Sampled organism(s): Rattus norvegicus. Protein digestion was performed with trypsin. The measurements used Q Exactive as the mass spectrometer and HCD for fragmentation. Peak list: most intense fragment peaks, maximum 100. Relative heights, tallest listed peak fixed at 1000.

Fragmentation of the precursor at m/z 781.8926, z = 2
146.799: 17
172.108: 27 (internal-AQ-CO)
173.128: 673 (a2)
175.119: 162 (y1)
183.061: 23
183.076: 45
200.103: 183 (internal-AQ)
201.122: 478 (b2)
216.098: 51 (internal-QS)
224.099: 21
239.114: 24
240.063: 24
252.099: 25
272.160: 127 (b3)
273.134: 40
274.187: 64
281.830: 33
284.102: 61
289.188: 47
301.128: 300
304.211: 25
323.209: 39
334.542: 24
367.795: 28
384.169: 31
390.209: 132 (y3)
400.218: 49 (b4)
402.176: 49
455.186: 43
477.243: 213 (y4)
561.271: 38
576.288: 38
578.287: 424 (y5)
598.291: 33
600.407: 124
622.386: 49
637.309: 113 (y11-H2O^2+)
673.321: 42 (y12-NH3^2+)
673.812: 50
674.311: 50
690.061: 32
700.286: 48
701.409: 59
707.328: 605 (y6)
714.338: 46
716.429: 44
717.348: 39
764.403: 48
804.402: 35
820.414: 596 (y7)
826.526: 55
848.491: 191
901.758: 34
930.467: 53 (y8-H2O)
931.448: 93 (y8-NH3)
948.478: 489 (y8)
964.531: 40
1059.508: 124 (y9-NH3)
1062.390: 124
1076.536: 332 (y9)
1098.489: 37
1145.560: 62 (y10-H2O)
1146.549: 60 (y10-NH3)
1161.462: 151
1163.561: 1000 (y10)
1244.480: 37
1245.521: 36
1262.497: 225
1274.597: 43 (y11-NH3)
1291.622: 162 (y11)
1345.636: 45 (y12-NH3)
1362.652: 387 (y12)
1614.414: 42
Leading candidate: TVAQSQQLETSSQR [almost certain, 99%]
Mods: none; Molecular formula: C62H107N21O26; Theoretical neutral mass: 1561.7696 Da; Precursor mass error: +0.7 ppm; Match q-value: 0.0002; Taxon: Rattus norvegicus